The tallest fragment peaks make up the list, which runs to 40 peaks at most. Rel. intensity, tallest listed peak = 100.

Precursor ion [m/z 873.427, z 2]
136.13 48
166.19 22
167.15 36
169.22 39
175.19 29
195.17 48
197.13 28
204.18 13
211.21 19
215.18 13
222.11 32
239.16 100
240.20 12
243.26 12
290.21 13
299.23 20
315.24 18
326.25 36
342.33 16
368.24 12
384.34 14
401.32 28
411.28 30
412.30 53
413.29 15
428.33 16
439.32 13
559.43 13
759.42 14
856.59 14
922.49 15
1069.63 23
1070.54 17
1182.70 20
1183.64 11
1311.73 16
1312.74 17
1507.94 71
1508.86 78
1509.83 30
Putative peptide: THPVEIFYTQEPER, firm
Mods: none; Chemical formula: C79H116N20O25
Marked peaks:
136.13 48 imm(Y)
166.19 22 unknown
167.15 36 unknown
169.22 39 unknown
175.19 29 y1
195.17 48 unknown
197.13 28 unknown
204.18 13 unknown
211.21 19 a2
215.18 13 unknown
222.11 32 unknown
239.16 100 b2
240.20 12 unknown
243.26 12 unknown
290.21 13 unknown
299.23 20 unknown
315.24 18 unknown
326.25 36 unknown
342.33 16 unknown
368.24 12 unknown
384.34 14 y3-NH3
401.32 28 y3
411.28 30 unknown
412.30 53 unknown
413.29 15 unknown
428.33 16 unknown
439.32 13 unknown
559.43 13 unknown
759.42 14 y6
856.59 14 unknown
922.49 15 y7
1069.63 23 y8
1070.54 17 y8 M+1
1182.70 20 y9
1183.64 11 y9 M+1
1311.73 16 y10
1312.74 17 unknown
1507.94 71 y12
1508.86 78 y12 M+1
1509.83 30 unknown

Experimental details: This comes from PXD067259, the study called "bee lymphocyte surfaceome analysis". Organism of origin: Apis mellifera. Sample conditions: material: hemocytes; extract: cell-surface tryptic shaving peptides. The protein sample was treated with trypsin for digestion. The spectra come from Orbitrap Exploris 240, and fragmentation was by HCD. Fragment m/z values are accurate only to about 0.5.